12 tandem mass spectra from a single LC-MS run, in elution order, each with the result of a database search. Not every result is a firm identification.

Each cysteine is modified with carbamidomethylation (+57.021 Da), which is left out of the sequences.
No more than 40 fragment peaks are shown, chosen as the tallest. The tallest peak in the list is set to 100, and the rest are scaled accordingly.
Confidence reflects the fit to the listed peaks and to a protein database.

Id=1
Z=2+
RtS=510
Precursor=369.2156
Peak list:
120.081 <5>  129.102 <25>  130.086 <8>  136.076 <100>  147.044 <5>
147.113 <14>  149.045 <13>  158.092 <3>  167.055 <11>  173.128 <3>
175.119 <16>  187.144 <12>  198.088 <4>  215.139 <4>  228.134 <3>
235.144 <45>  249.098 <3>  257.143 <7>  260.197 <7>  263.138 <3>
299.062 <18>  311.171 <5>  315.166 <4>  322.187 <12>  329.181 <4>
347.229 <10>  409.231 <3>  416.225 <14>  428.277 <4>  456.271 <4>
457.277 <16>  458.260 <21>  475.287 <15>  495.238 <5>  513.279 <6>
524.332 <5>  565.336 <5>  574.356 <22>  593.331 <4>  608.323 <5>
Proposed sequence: KLSSSSK via the M+1 peak, probability 70%
Ion assignments: {"147.113": "y1 +K", "495.238": "y5", "608.323": "y6 +L", "129.102": "y1-H2O", "130.086": "y1-NH3"}

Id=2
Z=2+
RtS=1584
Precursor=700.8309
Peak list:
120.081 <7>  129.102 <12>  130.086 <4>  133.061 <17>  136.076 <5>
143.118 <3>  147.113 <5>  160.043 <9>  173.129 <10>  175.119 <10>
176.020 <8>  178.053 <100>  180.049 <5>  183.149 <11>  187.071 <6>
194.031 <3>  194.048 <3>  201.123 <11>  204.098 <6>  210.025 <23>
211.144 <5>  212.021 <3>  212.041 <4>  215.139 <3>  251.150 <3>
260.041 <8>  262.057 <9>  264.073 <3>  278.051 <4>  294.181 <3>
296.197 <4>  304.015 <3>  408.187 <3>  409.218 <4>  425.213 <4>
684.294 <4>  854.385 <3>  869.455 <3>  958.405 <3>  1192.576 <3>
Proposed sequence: LSLENCHLTEAN, probability 85%
Ion assignments: {"133.061": "y1 +N", "204.098": "y2 +A", "958.405": "y8", "201.123": "b2 +LS", "854.385": "b7", "187.071": "y2-NH3", "296.197": "b3-H2O", "173.129": "a2"}

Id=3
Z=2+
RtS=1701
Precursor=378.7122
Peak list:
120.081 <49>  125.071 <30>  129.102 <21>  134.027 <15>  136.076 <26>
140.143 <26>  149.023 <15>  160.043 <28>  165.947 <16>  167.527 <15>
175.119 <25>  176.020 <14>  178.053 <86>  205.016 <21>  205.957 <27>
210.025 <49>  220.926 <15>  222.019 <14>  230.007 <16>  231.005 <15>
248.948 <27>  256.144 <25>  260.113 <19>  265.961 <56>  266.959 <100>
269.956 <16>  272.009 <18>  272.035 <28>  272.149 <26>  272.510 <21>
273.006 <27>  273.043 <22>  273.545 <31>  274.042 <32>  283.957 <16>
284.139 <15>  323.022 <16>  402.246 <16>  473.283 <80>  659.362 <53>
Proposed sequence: PWAVAGR, probability 95%
Ion assignments: {"175.119": "y1 +R", "402.246": "y4 +VAG", "473.283": "y5 +A", "659.362": "y6 +W", "284.139": "b2 +PW", "256.144": "a2"}

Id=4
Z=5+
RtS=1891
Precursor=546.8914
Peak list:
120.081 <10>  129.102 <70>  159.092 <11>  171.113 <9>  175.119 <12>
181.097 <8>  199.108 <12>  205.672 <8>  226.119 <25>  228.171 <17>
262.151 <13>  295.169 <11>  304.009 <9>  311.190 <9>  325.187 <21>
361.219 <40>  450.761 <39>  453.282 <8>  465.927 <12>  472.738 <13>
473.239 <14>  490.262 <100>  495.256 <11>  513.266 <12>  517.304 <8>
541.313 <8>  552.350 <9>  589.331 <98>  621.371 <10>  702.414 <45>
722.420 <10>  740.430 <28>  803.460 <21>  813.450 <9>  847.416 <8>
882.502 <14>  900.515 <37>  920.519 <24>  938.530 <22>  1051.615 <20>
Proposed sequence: YPDSHLPTLGSKTPPASPHRVSDLR via the M+2 peak, probability 25%; else KKM(ox)VVQLSDACDMLGVHIVLDSVR via the M+1 peak, probability 20%
Ion assignments (first sequence): {"175.119": "y1 +R", "490.262": "y4 +SDL", "589.331": "y5 +V", "295.169": "y5^2+", "473.239": "y4-NH3"}

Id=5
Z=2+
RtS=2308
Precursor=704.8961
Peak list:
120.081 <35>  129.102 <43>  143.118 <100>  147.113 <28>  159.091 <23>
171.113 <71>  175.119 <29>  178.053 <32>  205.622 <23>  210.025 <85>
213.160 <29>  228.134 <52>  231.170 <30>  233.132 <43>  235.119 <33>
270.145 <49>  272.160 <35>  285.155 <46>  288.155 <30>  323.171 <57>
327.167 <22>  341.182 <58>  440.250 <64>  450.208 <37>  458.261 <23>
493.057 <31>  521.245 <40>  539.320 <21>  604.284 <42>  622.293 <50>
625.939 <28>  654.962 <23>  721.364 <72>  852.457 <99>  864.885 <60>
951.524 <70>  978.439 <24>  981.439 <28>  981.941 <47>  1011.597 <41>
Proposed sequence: GITSVVPSHQATVL, probability 90%
Ion assignments: {"231.170": "y2 +VL", "852.457": "y8", "951.524": "y9 +V", "171.113": "b2 +GI", "272.160": "b3 +T", "458.261": "b5 +SV", "213.160": "y2-H2O", "341.182": "b4-H2O", "440.250": "b5-H2O", "539.320": "b6-H2O", "143.118": "a2", "270.145": "internal TSV-H2O", "288.155": "internal TSV", "450.208": "internal PSHQ", "521.245": "internal PSHQA", "622.293": "internal PSHQAT"}

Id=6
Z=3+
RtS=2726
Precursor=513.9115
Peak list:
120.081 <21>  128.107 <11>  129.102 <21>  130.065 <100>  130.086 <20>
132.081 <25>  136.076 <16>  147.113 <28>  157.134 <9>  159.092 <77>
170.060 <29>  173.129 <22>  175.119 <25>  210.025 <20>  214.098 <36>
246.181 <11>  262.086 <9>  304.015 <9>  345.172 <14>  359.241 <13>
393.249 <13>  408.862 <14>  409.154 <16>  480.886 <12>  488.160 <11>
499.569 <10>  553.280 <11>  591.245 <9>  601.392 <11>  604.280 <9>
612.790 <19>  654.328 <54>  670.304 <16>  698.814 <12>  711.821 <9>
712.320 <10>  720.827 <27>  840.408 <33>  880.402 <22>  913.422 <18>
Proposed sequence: VTDQGVMPLSDALR + a calcium ion in place of two protons (+37.947 Da) (site open), probability 40%
Ion assignments: {"175.119": "y1 +R", "359.241": "y3 +AL", "612.790": "y11^2+", "408.862": "y11^3+", "670.304": "y12^2+ +D", "720.827": "y13^2+ +T", "480.886": "y13^3+", "604.280": "y11-NH3^2+", "711.821": "y13-H2O^2+", "173.129": "a2", "712.320": "y13-H2O^2+ isotope"}

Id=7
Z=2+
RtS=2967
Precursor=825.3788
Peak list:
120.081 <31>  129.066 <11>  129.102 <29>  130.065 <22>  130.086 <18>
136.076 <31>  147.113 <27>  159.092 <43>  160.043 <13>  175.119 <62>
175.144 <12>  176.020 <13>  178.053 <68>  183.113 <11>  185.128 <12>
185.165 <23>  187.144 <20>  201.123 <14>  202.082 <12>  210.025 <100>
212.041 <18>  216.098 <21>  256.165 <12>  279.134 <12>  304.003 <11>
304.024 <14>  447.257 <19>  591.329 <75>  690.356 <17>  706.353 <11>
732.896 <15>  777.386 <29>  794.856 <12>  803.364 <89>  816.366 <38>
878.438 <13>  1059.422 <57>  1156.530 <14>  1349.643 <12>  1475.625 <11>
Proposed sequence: no reliable match

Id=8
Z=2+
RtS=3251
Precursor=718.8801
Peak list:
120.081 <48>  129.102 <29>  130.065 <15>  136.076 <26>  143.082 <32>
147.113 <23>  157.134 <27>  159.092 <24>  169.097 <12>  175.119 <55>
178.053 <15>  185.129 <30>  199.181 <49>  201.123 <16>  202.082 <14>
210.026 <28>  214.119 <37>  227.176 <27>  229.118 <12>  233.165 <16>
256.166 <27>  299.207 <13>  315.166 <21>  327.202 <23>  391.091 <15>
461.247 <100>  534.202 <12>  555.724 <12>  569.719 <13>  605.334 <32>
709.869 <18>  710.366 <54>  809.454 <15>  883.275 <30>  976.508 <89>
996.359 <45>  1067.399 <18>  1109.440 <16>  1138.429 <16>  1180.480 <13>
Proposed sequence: unassigned

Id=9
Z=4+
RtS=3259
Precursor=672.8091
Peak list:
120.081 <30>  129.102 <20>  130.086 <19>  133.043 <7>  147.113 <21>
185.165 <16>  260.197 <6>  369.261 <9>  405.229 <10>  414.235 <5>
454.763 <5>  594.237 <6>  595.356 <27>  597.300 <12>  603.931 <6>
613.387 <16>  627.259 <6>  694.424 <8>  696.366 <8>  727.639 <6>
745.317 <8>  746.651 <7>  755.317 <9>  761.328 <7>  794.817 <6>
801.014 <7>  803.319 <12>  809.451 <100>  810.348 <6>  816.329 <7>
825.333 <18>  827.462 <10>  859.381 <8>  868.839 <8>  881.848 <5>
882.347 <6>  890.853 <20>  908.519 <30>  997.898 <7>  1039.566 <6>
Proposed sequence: LVRPEVDVMCTAFHDNEETFLK and a calcium ion in place of two protons (+37.947 Da), position not fixed by the fragments, probability 90%
Ion assignments: {"147.113": "y1 +K", "260.197": "y2 +L", "745.317": "y12^2+", "825.333": "y13^2+ +C", "890.853": "y14^2+ +M", "594.237": "y14^3+", "627.259": "y15^3+ +V", "997.898": "y16^2+ +D", "369.261": "b3 +LVR", "595.356": "b5 +PE", "694.424": "b6 +V", "809.451": "b7 +D", "405.229": "b7^2+", "908.519": "b8 +V", "454.763": "b8^2+", "1039.566": "b9 +M", "727.639": "b18^3+", "761.328": "b19^3+ +T", "810.348": "b20^3+ +F", "129.102": "y1-H2O", "130.086": "y1-NH3", "816.329": "y13-H2O^2+", "881.848": "y14-H2O^2+", "882.347": "y14-NH3^2+", "185.165": "a2", "120.081": "F immonium", "133.043": "C(cam) immonium"}

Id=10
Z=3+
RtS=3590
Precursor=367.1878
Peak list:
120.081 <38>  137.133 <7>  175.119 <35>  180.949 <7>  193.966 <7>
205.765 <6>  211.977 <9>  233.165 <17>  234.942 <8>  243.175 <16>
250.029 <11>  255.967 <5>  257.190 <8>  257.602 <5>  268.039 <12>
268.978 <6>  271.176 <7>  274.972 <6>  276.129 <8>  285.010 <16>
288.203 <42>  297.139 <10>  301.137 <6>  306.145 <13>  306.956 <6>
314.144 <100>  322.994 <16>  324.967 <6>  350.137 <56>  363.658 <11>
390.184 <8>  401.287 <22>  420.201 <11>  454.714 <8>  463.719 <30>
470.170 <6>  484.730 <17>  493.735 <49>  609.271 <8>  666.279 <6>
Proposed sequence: LFLDGDILR with a calcium ion in place of two protons (+37.947 Da) (unlocalised), probability 90%
Ion assignments: {"175.119": "y1 +R", "288.203": "y2 +L", "401.287": "y3 +I", "306.145": "y5^2+ +GD(ca)", "363.658": "y6^2+ +D", "420.201": "y7^2+ +L", "493.735": "y8^2+ +F", "271.176": "y2-NH3", "297.139": "y5-H2O^2+", "484.730": "y8-H2O^2+", "233.165": "a2", "120.081": "F immonium"}

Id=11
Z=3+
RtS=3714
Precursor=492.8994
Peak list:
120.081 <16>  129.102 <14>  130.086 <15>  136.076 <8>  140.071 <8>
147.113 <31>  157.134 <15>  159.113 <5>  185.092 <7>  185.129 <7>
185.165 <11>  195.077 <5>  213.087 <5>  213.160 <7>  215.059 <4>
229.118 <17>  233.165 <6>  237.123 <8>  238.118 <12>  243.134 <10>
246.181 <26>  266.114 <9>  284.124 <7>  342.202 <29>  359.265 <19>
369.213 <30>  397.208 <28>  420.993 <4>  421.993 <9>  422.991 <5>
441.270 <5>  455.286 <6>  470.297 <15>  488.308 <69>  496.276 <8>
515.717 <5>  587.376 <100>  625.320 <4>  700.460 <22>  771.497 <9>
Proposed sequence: LFSVPDFVGDACK + a sodium ion in place of a proton (+21.982 Da) (site open), probability 40%
Ion assignments: {"147.113": "y1 +K", "515.717": "y9^2+", "129.102": "y1-H2O", "130.086": "y1-NH3", "233.165": "a2", "120.081": "F immonium"}

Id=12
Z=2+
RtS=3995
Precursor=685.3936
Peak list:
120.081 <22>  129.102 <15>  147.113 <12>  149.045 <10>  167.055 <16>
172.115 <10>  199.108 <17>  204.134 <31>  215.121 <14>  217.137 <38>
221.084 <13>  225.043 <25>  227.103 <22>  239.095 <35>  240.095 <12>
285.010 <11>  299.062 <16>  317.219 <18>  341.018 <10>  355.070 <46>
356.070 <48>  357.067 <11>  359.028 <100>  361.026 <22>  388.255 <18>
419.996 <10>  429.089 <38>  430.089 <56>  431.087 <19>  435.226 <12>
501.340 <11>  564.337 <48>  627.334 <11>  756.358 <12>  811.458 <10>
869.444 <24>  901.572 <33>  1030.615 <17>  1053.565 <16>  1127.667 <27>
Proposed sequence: unknown

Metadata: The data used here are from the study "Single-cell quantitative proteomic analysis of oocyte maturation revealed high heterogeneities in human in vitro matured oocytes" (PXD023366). Species of origin: Homo sapiens. Sample conditions: material: oocyte (single cell); time: germinal vesicle stage; treatment: none (immature). The enzyme used for digestion was trypsin. Spectra from Q Exactive HF, fragmentation method HCD.